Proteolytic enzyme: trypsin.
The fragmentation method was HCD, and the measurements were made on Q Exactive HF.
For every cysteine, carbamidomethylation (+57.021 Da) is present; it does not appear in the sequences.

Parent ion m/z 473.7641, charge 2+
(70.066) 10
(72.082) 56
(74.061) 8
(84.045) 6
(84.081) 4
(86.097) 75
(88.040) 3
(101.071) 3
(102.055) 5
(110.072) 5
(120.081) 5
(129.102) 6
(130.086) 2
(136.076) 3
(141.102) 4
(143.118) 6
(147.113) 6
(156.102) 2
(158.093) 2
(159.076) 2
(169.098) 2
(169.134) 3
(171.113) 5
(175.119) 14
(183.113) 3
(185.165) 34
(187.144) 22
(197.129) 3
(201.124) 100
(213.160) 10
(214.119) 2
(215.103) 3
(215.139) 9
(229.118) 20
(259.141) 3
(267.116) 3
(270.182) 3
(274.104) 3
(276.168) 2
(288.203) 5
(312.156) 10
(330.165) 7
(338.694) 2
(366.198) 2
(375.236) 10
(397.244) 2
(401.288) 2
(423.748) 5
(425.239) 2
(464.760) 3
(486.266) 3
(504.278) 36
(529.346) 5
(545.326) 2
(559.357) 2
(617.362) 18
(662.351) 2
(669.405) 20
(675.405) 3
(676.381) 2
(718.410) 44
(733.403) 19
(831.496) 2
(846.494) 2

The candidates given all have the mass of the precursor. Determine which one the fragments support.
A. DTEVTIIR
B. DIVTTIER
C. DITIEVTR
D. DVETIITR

Option C: DITIEVTR.

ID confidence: near certain, 99%
Explained peaks: 175.119 is y1; 276.168 is y2; 375.236 is y3; 504.278 is y4; 617.362 is y5; 718.410 is y6; 831.496 is y7; 229.118 is b2; 330.165 is b3; 158.093 is y1-NH3; 259.141 is y2-NH3; 486.266 is y4-H2O; 312.156 is b3-H2O; 425.239 is b4-H2O; 88.040 is a1; 201.124 is a2; 464.760 is p-H2O 2+; 187.144 is internal-IT-CO; 197.129 is internal-IT-H2O; 215.139 is internal-IT; 72.082 is V immonium; 74.061 is T immonium; 84.045 is E-H2O immonium; 86.097 is L/I immonium; 102.055 is E immonium